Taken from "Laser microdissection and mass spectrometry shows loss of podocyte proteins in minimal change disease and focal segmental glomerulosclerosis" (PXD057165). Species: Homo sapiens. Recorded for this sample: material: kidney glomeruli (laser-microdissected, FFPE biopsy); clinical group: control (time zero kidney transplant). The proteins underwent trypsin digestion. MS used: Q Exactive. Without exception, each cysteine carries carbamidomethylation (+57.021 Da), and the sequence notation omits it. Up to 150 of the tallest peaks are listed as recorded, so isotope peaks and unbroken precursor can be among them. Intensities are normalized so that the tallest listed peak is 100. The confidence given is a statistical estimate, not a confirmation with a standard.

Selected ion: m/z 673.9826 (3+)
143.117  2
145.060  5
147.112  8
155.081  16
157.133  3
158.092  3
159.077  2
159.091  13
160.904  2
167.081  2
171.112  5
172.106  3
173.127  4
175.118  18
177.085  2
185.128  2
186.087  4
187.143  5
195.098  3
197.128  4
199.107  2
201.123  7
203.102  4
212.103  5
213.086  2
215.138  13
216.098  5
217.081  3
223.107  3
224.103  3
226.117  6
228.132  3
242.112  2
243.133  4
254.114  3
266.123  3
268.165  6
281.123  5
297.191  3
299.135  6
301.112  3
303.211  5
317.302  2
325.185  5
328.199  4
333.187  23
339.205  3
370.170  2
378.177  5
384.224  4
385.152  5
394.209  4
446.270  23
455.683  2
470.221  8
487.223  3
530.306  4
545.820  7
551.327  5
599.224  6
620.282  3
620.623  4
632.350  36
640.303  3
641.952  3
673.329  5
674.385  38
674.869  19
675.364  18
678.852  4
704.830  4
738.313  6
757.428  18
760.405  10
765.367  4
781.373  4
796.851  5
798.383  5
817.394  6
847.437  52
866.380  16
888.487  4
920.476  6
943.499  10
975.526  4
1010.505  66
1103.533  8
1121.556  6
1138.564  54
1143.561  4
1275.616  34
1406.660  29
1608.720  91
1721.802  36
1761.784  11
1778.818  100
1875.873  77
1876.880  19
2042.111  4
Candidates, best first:
#1 SGPGLSDMHQYSQWLASR | 0.99
Chemical formula: C87H130N26O28S
Mass error: -0.4 ppm
Backbone bonds with an ion: 14 of 17
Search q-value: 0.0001
Organism: Homo sapiens
Measured neutral mass: 2018.926 Da
Order not shown by the fragments: S1-G2, S6-D7, A16-S17
Marked peaks:
143.117 int(GL-CO)
145.060 b2+
155.081 int(GP)
157.133 int(LA-CO)
158.092 y1-NH3+
159.077 int(AS)
159.091 imm W
171.112 int(GL)
173.127 int(LS-CO)
175.118 y1+
185.128 int(LA)
201.123 int(LS)
212.103 int(GPG)
216.098 int(SQ)
224.103 b3-H2O+
242.112 b3+
266.123 int(HQ)
268.165 int(PGL)
281.123 b4-H2O+
299.135 b4+
325.185 int(GPGL)
333.187 y3+
394.209 b5-H2O+
446.270 y4+
470.221 int(PGLSD)
632.350 y5+
760.405 y6+
847.437 y7+
1010.505 y8+
1138.564 y9+
1275.616 y10+
1406.660 y11+
1608.720 y13+
1721.802 y14+
1761.784 y15-NH3+
1778.818 y15+
1875.873 y16+
1876.880 y16+ M+1